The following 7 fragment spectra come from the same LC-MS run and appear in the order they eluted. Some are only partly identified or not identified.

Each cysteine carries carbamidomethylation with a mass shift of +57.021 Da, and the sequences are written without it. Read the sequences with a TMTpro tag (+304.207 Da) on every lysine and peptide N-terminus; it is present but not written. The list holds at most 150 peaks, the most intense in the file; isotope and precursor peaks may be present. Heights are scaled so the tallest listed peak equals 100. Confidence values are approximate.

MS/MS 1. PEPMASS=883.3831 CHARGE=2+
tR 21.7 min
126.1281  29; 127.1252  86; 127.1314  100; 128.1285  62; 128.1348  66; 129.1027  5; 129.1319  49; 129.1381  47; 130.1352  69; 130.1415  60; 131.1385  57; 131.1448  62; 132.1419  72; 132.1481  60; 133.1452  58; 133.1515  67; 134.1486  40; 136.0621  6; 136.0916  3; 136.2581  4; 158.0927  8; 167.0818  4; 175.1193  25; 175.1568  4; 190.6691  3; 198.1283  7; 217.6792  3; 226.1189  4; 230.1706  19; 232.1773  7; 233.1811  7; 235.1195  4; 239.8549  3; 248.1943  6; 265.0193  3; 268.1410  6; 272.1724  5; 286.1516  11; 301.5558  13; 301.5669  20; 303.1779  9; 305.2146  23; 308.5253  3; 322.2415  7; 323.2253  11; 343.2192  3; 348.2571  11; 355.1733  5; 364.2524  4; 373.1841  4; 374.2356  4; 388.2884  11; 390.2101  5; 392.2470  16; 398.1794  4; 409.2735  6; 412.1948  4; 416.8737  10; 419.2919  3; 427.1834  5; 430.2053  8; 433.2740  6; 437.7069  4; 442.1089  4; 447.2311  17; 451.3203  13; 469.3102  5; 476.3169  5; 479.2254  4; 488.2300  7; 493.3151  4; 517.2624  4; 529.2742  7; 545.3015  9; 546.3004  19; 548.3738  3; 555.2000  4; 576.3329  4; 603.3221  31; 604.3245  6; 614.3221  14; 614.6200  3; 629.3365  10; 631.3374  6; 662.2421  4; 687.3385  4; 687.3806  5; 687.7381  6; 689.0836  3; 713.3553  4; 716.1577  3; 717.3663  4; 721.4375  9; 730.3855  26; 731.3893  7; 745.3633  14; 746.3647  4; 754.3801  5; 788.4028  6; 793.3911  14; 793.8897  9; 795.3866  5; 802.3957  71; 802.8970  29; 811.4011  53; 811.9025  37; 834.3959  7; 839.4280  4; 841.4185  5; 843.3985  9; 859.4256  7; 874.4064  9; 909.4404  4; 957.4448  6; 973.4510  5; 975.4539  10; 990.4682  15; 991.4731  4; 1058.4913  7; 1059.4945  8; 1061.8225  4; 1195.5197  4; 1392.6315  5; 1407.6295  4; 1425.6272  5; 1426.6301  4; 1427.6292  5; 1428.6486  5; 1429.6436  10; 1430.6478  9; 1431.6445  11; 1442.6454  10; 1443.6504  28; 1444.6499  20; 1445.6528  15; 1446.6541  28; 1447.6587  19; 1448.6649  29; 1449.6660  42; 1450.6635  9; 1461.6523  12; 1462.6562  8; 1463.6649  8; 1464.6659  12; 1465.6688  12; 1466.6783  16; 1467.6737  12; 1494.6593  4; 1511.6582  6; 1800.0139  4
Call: SH[Oxidation]S[Phospho]METM[Oxidation]VGSQR (50%) / SHS[Phospho]M[Oxidation]ETM[Oxidation]VGSQR (35%) / SHSM[Oxidation]ET[Phospho]M[Oxidation]VGSQR (15%)
The peaks do not settle the modification site.
Annotation (top candidate): 126.1281 reporter ion | 127.1252 reporter ion | 127.1314 reporter ion | 128.1285 reporter ion | 128.1348 reporter ion | 129.1319 reporter ion | 129.1381 reporter ion | 130.1352 reporter ion | 130.1415 reporter ion | 131.1385 reporter ion | 131.1448 reporter ion | 132.1419 reporter ion | 132.1481 reporter ion | 133.1452 reporter ion | 133.1515 reporter ion | 134.1486 reporter ion | 158.0927 y1-NH3 | 175.1193 y1 | 286.1516 y2-NH3 | 303.1779 y2 | 305.2146 intact tag | 364.2524 a1 | 373.1841 y3-NH3 | 390.2101 y3 | 392.2470 b1 | 430.2053 y4-NH3 | 447.2311 y4 | 488.2300 b6-H3PO4++ | 529.2742 y5-NH3 | 545.3015 b2 | 546.3004 y5 | 614.3221 b3-H3PO4 | 629.3365 y6-CH4SO | 730.3855 y7-CH4SO | 731.3893 y7-CH4SO M+1 | 745.3633 b4-H3PO4 | 746.3647 b4-H3PO4 M+1 | 834.3959 precursor-H3PO4++ | 859.4256 y8-CH4SO | 874.4064 b5-H3PO4 | 975.4539 b6-H3PO4 | 990.4682 y9-CH4SO | 991.4731 y9-CH4SO M+1

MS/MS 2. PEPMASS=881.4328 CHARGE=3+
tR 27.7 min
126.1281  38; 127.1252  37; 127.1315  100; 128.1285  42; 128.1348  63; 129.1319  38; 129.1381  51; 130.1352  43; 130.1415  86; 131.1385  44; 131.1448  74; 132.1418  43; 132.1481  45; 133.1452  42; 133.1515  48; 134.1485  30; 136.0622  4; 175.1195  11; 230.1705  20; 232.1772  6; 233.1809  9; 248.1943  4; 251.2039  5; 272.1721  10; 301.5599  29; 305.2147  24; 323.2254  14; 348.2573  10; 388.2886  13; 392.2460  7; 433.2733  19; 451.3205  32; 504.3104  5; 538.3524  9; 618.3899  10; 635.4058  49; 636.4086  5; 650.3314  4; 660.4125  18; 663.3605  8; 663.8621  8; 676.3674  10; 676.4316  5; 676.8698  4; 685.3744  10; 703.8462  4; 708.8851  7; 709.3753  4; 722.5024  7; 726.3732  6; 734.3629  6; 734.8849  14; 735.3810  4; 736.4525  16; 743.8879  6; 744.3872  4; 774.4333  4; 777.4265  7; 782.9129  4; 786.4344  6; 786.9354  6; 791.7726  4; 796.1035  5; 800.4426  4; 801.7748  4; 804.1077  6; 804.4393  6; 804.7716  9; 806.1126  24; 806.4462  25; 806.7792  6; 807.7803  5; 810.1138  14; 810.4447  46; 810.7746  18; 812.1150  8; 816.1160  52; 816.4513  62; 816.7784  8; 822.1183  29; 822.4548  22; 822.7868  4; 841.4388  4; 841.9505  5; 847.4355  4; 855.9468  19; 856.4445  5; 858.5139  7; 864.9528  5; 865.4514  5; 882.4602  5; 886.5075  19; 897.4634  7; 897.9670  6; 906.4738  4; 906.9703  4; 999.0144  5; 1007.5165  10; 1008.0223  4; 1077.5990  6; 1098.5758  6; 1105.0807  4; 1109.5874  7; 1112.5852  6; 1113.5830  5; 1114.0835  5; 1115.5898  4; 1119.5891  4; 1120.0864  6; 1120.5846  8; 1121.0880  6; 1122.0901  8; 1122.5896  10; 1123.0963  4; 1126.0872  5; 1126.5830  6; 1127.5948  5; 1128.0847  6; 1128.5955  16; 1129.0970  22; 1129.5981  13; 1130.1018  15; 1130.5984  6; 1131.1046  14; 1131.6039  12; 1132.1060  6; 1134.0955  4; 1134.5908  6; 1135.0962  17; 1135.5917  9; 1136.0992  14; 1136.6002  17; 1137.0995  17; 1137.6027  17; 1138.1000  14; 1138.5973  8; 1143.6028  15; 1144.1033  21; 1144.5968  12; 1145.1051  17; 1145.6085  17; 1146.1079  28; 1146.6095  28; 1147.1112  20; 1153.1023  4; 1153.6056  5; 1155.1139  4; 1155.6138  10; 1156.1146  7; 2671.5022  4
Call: QARPESSSRGGS[Phospho]LET[Phospho]PSK (25%) / QARPESS[Phospho]S[Phospho]RGGSLETPSK (15%) / QARPESS[Phospho]SRGGS[Phospho]LETPSK (10%) / QARPES[Phospho]S[Phospho]SRGGSLETPSK (10%)
The peaks do not settle the modification site.
Annotation (top candidate): 126.1281 reporter ion | 127.1252 reporter ion | 127.1315 reporter ion | 128.1285 reporter ion | 128.1348 reporter ion | 129.1319 reporter ion | 129.1381 reporter ion | 130.1352 reporter ion | 130.1415 reporter ion | 131.1385 reporter ion | 131.1448 reporter ion | 132.1418 reporter ion | 132.1481 reporter ion | 133.1452 reporter ion | 133.1515 reporter ion | 134.1485 reporter ion | 305.2147 intact tag | 433.2733 b1 | 451.3205 y1 | 504.3104 b2 | 538.3524 y2 | 635.4058 y3 | 636.4086 y3 M+1 | 660.4125 b3 | 709.3753 b11++ | 743.8879 b12-H3PO4++ | 744.3872 b12-H3PO4++ M+1 | 858.5139 a5 | 864.9528 b14-H3PO4++ | 865.4514 b14-H3PO4++ M+1 | 886.5075 b5

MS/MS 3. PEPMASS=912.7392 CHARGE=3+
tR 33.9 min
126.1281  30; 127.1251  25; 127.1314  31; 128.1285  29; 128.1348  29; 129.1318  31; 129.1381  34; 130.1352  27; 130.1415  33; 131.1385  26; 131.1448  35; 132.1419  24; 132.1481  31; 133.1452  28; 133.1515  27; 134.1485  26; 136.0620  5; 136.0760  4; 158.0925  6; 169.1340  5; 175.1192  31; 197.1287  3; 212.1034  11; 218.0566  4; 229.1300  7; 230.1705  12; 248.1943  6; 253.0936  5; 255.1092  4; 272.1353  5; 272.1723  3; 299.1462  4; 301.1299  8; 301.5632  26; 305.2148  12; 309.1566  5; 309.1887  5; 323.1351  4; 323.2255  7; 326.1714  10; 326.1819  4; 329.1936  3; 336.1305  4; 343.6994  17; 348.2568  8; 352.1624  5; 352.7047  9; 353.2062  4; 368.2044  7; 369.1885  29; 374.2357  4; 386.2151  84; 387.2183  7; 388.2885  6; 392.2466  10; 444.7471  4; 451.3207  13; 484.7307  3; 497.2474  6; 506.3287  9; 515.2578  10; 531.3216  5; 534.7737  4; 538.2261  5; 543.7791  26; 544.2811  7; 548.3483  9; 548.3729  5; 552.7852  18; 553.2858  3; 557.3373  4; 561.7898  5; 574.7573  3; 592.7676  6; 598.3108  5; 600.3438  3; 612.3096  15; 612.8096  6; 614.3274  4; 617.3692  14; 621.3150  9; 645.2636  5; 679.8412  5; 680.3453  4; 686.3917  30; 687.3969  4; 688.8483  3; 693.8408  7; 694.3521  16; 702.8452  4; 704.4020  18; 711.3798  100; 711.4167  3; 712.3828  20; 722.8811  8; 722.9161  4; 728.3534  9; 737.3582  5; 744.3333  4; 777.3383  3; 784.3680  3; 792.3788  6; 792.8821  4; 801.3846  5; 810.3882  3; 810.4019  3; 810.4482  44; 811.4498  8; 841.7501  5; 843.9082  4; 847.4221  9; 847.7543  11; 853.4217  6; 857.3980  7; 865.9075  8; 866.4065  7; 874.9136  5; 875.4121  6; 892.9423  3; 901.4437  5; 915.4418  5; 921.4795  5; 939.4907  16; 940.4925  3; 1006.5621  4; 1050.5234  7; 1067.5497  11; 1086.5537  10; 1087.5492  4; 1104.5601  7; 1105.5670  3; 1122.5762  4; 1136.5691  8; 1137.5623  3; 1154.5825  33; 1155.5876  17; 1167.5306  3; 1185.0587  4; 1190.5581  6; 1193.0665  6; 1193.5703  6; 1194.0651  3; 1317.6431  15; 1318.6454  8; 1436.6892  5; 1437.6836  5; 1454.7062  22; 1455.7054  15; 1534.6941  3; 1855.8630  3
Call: SRS[Phospho]SPSTDHYS[Phospho]QEVPVEPNR (40%) / SRS[Phospho]SPSTDHY[Phospho]SQEVPVEPNR (15%) / SRSS[Phospho]PSTDHYS[Phospho]QEVPVEPNR (15%) / SRS[Phospho]SPST[Phospho]DHYSQEVPVEPNR (10%)
The peaks do not settle the modification site.
Annotation (top candidate): 126.1281 reporter ion | 127.1251 reporter ion | 127.1314 reporter ion | 128.1285 reporter ion | 128.1348 reporter ion | 129.1318 reporter ion | 129.1381 reporter ion | 130.1352 reporter ion | 130.1415 reporter ion | 131.1385 reporter ion | 131.1448 reporter ion | 132.1419 reporter ion | 132.1481 reporter ion | 133.1452 reporter ion | 133.1515 reporter ion | 134.1485 reporter ion | 136.0760 immonium Y | 158.0925 y1-NH3 | 169.1340 int. VP-CO | 175.1192 y1 | 197.1287 int. VP | 212.1034 int. PN | 253.0936 int. DH | 272.1353 y2-NH3 | 301.1299 int. HY | 305.2148 intact tag | 309.1887 b3-H3PO4++ | 326.1714 int. EVP | 352.7047 b4-H3PO4++ | 353.2062 b4-H3PO4++ M+1 | 368.2044 y3-H2O | 369.1885 y3-NH3 | 386.2151 y3 | 387.2183 y3 M+1 | 392.2466 b1 | 444.7471 b6-H3PO4++ | 484.7307 b6-H2O++ | 497.2474 y4-H2O | 515.2578 y4 | 531.3216 b2-NH3 | 538.2261 int. PSTDH | 548.3483 b2 | 552.7852 b8-H3PO4++ | 553.2858 b8-H3PO4++ M+1 | 592.7676 b8-H2O++ | 614.3274 y5 | 617.3692 b3-H3PO4 | 621.3150 b9-H3PO4++ | 694.3521 y6-NH3 | 702.8452 b10-H3PO4++ | 704.4020 b4-H3PO4 | 711.3798 y6 | 712.3828 y6 M+1 | 784.3680 b4-H2O | 810.4482 y7 | 811.4498 y7 M+1 | 921.4795 y8-H2O | 939.4907 y8 | 940.4925 y8 M+1 | 1050.5234 y9-NH3 | 1067.5497 y9 | 1104.5601 b8-H3PO4 | 1105.5670 b8-H3PO4 M+1 | 1136.5691 y10-H3PO4 | 1436.6892 y12-H3PO4 | 1437.6836 y12-H3PO4 M+1

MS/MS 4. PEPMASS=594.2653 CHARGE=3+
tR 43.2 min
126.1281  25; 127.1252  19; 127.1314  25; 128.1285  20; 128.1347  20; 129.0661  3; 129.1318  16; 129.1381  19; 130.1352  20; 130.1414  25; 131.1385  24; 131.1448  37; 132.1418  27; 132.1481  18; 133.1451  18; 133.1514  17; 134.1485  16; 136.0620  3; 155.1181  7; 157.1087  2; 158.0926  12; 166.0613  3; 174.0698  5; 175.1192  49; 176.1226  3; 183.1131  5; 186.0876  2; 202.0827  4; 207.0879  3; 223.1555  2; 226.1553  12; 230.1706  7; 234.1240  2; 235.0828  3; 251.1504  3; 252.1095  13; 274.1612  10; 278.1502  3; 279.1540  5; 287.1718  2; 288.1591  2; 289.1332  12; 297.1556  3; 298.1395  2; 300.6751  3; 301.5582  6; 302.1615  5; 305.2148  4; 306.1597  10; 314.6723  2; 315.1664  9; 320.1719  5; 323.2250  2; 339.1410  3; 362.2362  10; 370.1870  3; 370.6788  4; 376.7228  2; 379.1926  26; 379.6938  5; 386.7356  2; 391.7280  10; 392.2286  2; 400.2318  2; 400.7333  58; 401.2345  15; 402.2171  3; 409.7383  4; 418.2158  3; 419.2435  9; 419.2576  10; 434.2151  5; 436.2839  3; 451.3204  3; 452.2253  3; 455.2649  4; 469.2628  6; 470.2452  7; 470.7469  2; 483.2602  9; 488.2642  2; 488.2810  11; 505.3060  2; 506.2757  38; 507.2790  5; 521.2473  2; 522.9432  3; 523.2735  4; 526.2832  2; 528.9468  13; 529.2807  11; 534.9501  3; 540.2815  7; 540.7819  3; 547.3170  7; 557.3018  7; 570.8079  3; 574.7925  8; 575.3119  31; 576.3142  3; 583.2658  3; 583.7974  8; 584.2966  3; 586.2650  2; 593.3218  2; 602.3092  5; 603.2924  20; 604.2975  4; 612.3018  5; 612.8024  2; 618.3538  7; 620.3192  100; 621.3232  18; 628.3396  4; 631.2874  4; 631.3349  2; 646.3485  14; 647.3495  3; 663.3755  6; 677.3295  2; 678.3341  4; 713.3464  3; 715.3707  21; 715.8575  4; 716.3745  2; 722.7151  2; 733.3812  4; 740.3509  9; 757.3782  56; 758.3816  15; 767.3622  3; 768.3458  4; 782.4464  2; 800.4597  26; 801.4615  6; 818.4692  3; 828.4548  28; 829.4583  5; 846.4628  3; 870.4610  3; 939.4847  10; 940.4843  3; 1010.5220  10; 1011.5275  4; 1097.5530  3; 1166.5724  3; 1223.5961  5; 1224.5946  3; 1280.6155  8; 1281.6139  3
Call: GGS[Phospho]SAS[Phospho]LHNSLMR (90%) / GGSS[Phospho]AS[Phospho]LHNSLMR (5%)
The peaks do not settle the modification site.
Annotation (top candidate): 126.1281 reporter ion | 127.1252 reporter ion | 127.1314 reporter ion | 128.1285 reporter ion | 128.1347 reporter ion | 129.1318 reporter ion | 129.1381 reporter ion | 130.1352 reporter ion | 130.1414 reporter ion | 131.1385 reporter ion | 131.1448 reporter ion | 132.1418 reporter ion | 132.1481 reporter ion | 133.1451 reporter ion | 133.1514 reporter ion | 134.1485 reporter ion | 157.1087 y1-H2O | 158.0926 y1-NH3 | 175.1192 y1 | 176.1226 y1 M+1 | 202.0827 int. NS | 223.1555 int. LH-CO | 251.1504 int. LH | 252.1095 int. HN | 289.1332 y2-NH3 | 297.1556 int. NSL-H2O | 305.2148 intact tag | 306.1597 y2 | 315.1664 int. NSL | 339.1410 int. HNS | 362.2362 b1 | 370.1870 y6-H2O++ | 370.6788 y6-NH3++ | 379.1926 y6++ | 379.6938 y6++ M+1 | 401.2345 y3-H2O | 402.2171 y3-NH3 | 419.2435 y3 | 419.2576 b2 | 452.2253 int. LHNS | 470.2452 y8-H3PO4++ | 470.7469 y8-H3PO4++ M+1 | 488.2642 y4-H2O | 488.2810 b3-H3PO4 | 506.2757 y4 | 507.2790 y4 M+1 | 575.3119 b4-H3PO4 | 576.3142 b4-H3PO4 M+1 | 602.3092 y5-H2O | 603.2924 y5-NH3 | 604.2975 y5-NH3 M+1 | 620.3192 y5 | 621.3232 y5 M+1 | 646.3485 b5-H3PO4 | 647.3495 b5-H3PO4 M+1 | 740.3509 y6-NH3 | 757.3782 y6 | 758.3816 y6 M+1 | 870.4610 y7 | 939.4847 y8-H3PO4 | 940.4843 y8-H3PO4 M+1 | 1010.5220 y9-H3PO4 | 1011.5275 y9-H3PO4 M+1 | 1097.5530 y10-H3PO4

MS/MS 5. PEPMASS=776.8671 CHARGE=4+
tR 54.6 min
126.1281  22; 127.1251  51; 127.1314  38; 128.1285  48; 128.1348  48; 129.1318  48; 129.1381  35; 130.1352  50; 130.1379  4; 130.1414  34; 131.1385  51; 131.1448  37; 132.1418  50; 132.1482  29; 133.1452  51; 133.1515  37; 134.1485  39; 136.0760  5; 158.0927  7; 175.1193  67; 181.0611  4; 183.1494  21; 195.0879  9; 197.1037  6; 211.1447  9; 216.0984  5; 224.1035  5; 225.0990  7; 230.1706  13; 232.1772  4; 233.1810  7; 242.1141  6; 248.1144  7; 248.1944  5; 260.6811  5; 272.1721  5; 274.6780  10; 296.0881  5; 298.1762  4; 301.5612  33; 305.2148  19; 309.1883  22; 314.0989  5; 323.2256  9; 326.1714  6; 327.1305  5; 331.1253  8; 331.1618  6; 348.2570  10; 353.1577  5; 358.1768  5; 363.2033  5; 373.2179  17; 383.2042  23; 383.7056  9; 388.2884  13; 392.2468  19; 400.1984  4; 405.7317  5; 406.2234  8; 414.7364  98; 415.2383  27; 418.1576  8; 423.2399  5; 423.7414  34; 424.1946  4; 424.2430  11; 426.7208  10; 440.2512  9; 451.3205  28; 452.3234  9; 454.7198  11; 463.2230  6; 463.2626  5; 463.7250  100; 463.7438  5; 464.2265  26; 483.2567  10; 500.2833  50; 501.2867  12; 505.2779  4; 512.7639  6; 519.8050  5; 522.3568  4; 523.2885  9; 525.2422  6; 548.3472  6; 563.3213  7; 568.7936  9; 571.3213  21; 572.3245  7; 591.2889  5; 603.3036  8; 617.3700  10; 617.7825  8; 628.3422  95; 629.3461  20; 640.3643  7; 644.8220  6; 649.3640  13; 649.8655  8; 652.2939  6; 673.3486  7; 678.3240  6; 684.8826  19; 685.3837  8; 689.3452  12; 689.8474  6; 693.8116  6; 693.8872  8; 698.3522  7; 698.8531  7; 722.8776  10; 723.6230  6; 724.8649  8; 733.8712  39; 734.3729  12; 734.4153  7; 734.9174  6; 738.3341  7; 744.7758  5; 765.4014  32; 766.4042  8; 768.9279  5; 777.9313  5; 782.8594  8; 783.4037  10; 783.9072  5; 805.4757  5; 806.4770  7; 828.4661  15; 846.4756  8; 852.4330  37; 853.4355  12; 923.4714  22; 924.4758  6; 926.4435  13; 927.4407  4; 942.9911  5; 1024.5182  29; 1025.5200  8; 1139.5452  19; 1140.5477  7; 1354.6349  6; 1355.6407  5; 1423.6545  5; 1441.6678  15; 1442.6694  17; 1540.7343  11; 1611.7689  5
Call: SRS[Phospho]QT[Phospho]PLSTAAVSSQDTASHGAPLDR (95%)
Annotation: 126.1281 reporter ion | 127.1251 reporter ion | 127.1314 reporter ion | 128.1285 reporter ion | 128.1348 reporter ion | 129.1318 reporter ion | 129.1381 reporter ion | 130.1352 reporter ion | 130.1379 reporter ion | 130.1414 reporter ion | 131.1385 reporter ion | 131.1448 reporter ion | 132.1418 reporter ion | 132.1482 reporter ion | 133.1452 reporter ion | 133.1515 reporter ion | 134.1485 reporter ion | 158.0927 y1-NH3 | 175.1193 y1 | 183.1494 int. PL-CO | 195.0879 int. HG | 197.1037 int. SH-CO | 211.1447 int. PL | 216.0984 int. SQ | 225.0990 int. SH | 274.6780 b2++ | 298.1762 int. PLS | 305.2148 intact tag | 309.1883 b3-H3PO4++ | 326.1714 int. PLD | 331.1253 int. SQD | 331.1618 int. STAA | 353.1577 int. ASHG | 358.1768 b3++ | 373.2179 b4-H3PO4++ | 383.2042 y7++ | 383.7056 y7++ M+1 | 392.2468 b1 | 418.1576 int. SSQD | 426.7208 y8++ | 463.7250 b5-H3PO4++ | 464.2265 b5-H3PO4++ M+1 | 483.2567 y4-NH3 | 500.2833 y4 | 501.2867 y4 M+1 | 512.7639 y10++ | 548.3472 b2 | 568.7936 b7-H3PO4++ | 571.3213 y5 | 572.3245 y5 M+1 | 617.3700 b3-H3PO4 | 617.7825 b7++ | 628.3422 y6 | 629.3461 y6 M+1 | 652.2939 b8-H2O++ | 698.3522 b10-H3PO4++ | 698.8531 b10-H3PO4++ M+1 | 733.8712 b11-H3PO4++ | 734.3729 b11-H3PO4++ M+1 | 738.3341 b10-H2O++ | 765.4014 y7 | 766.4042 y7 M+1 | 782.8594 b11++ | 783.4037 b12-H3PO4++ | 783.9072 b12-H3PO4++ M+1 | 852.4330 y8 | 853.4355 y8 M+1 | 923.4714 y9 | 924.4758 y9 M+1 | 926.4435 b5-H3PO4 | 927.4407 b5-H3PO4 M+1 | 1024.5182 y10 | 1025.5200 y10 M+1 | 1139.5452 y11 | 1140.5477 y11 M+1 | 1354.6349 y13 | 1355.6407 y13 M+1 | 1423.6545 y14-H2O | 1441.6678 y14 | 1442.6694 y14 M+1 | 1540.7343 y15 | 1611.7689 y16

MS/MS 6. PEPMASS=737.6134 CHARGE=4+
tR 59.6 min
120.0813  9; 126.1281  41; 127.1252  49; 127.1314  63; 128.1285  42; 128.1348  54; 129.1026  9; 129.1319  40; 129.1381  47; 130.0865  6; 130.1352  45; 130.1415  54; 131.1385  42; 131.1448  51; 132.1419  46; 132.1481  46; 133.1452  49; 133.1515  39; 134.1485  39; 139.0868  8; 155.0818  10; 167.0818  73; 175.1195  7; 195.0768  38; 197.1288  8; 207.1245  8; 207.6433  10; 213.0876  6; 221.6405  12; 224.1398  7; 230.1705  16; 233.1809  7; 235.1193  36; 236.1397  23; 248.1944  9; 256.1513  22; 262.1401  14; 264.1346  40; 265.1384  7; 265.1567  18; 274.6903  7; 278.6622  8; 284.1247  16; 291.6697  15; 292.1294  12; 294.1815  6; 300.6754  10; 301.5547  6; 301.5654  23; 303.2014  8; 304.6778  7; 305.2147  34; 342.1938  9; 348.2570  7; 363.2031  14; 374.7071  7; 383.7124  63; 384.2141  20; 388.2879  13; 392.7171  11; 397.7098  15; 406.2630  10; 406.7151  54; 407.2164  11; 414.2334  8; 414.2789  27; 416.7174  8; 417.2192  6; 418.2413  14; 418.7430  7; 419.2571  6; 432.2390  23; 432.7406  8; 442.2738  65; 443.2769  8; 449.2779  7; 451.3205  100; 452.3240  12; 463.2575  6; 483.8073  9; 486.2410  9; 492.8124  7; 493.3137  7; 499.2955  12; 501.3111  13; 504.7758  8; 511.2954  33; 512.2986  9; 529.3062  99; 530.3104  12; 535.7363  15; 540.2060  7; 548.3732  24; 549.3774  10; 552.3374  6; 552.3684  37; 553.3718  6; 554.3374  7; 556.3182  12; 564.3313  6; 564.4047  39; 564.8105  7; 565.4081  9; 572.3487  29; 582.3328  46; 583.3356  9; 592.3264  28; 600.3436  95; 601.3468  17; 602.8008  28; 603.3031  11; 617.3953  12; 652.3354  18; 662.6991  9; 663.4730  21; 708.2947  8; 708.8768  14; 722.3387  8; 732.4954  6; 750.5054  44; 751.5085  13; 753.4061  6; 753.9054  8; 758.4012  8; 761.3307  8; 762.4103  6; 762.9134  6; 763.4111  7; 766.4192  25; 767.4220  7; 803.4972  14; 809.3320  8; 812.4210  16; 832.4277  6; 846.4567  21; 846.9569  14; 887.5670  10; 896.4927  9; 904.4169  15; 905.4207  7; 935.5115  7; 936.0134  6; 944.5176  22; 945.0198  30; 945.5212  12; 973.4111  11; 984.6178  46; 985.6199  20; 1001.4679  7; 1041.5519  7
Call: HSPGEIT[Phospho]GPGGHFM[Oxidation]TSDSSLTK (80%)
Annotation: 120.0813 immonium F | 126.1281 reporter ion | 127.1252 reporter ion | 127.1314 reporter ion | 128.1285 reporter ion | 128.1348 reporter ion | 129.1319 reporter ion | 129.1381 reporter ion | 130.1352 reporter ion | 130.1415 reporter ion | 131.1385 reporter ion | 131.1448 reporter ion | 132.1419 reporter ion | 132.1481 reporter ion | 133.1452 reporter ion | 133.1515 reporter ion | 134.1485 reporter ion | 221.6405 b1++ | 256.1513 b2-H2O++ | 265.1567 b2++ | 284.1247 int. PGE | 304.6778 b3-H2O++ | 305.2147 intact tag | 342.1938 b4++ | 397.7098 b5-H2O++ | 406.7151 b5++ | 407.2164 b5++ M+1 | 414.2789 a1 | 442.2738 b1 | 443.2769 b1 M+1 | 451.3205 y1 | 452.3240 y1 M+1 | 463.2575 b6++ | 501.3111 a2 | 504.7758 b7-H3PO4++ | 511.2954 b2-H2O | 512.2986 b2-H2O M+1 | 529.3062 b2 | 530.3104 b2 M+1 | 552.3684 y2 | 553.3718 y2 M+1 | 812.4210 b5

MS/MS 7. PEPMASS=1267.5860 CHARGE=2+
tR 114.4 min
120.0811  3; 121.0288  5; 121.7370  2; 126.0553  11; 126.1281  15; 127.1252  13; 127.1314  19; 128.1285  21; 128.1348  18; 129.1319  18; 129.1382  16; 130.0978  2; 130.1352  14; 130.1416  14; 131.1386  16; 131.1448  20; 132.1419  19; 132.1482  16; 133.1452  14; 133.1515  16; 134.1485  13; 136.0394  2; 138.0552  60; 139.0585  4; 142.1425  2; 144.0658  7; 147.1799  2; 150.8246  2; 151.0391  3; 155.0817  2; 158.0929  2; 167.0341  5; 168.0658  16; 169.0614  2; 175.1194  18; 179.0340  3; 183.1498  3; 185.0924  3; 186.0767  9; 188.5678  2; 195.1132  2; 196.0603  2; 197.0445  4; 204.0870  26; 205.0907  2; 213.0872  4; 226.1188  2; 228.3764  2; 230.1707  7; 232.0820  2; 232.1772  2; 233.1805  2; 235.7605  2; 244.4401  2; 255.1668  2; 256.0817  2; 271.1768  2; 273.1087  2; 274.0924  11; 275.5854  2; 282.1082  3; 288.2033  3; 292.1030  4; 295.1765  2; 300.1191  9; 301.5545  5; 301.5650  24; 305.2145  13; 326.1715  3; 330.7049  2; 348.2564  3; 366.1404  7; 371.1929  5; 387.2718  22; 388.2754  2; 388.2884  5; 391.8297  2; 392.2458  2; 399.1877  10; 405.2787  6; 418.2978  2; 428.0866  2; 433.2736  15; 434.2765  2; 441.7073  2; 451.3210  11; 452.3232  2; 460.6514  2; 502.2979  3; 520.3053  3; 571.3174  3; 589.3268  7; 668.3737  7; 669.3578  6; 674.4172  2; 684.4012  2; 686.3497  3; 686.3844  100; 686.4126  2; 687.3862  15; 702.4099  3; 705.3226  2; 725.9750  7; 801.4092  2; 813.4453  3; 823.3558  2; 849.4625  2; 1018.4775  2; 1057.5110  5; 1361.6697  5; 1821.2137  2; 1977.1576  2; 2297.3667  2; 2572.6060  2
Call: QSS[Phospho]IEEDFGEQVDPSDVIR (95%)
Annotation: 120.0811 immonium F | 126.1281 reporter ion | 127.1252 reporter ion | 127.1314 reporter ion | 128.1285 reporter ion | 128.1348 reporter ion | 129.1319 reporter ion | 129.1382 reporter ion | 130.1352 reporter ion | 130.1416 reporter ion | 131.1386 reporter ion | 131.1448 reporter ion | 132.1419 reporter ion | 132.1482 reporter ion | 133.1452 reporter ion | 133.1515 reporter ion | 134.1485 reporter ion | 158.0929 y1-NH3 | 175.1194 y1 | 271.1768 y2-NH3 | 282.1082 int. DPS-H2O | 288.2033 y2 | 300.1191 int. DPS | 305.2145 intact tag | 387.2718 y3 | 388.2754 y3 M+1 | 399.1877 int. VDPS | 405.2787 a1 | 433.2736 b1 | 434.2765 b1 M+1 | 502.2979 y4 | 520.3053 b2 | 571.3174 y5-H2O | 589.3268 y5 | 668.3737 y6-H2O | 669.3578 y6-NH3 | 686.3844 y6 | 687.3862 y6 M+1 | 702.4099 b4-H3PO4 | 801.4092 y7 | 1361.6697 y12

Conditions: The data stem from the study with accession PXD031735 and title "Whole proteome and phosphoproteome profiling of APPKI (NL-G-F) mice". Source organism: Mus musculus. Sample conditions: material: brain. The digest was prepared with trypsin. MS2 spectra: HCD, acquired on Q Exactive HF.